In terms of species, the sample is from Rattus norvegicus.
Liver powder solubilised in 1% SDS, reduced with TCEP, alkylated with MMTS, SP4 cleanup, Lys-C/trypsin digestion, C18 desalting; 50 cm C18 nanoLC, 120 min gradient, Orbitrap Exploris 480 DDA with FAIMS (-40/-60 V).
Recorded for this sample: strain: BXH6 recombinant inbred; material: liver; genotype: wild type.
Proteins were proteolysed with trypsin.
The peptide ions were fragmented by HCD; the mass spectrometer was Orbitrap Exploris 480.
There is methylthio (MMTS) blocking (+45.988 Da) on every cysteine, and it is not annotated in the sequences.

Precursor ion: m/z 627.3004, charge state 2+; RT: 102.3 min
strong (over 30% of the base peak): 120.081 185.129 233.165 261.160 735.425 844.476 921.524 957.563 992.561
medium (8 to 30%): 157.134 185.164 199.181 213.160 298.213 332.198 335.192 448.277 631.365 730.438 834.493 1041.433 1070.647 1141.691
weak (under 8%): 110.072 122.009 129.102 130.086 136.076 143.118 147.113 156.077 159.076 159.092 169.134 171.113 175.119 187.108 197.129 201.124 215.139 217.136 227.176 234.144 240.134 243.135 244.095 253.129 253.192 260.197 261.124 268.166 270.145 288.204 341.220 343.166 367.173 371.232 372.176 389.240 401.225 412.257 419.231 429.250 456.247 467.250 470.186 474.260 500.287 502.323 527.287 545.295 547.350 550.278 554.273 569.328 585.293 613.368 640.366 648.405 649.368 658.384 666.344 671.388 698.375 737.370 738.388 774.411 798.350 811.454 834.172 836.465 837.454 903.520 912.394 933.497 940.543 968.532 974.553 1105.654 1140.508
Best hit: LVENCVCLLR (0.90)
PTMs: only the fixed ones; Theoretical neutral mass: 1252.5800 Da; Error: +5.0 ppm; Bonds covered: 6 of 9; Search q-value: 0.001; Protein: Catenin delta 1 (Ctnnd1, A0ABK0LIE1); Protein positions: 575-584; Protein's organism: Rattus norvegicus; Neutral mass: 1252.586 Da; Residues whose order the peaks leave open: C5-L8
Marked peaks: 175.12 = y1+ +R | 288.20 = y2+ +L | 798.35 = y6+ | 912.39 = y7+ +N | 1041.43 = y8+ +E | 1140.51 = y9+ +V | 213.16 = b2+ +LV | 456.25 = b4+ +EN | 185.16 = a2+
Another precursor seems to contribute: FLASVSTVLTSK, 2+, precursor 626.86. Ions: 147.11 = y1+ | 234.14 = y2+ | 261.16 = b2+ | 332.20 = b3+ | 335.19 = y3+ | 419.23 = b4+ | 448.28 = y4+ | 735.43 = y7+ | 834.49 = y8+ | 921.52 = y9+ | 992.56 = y10+ | 1105.65 = y11+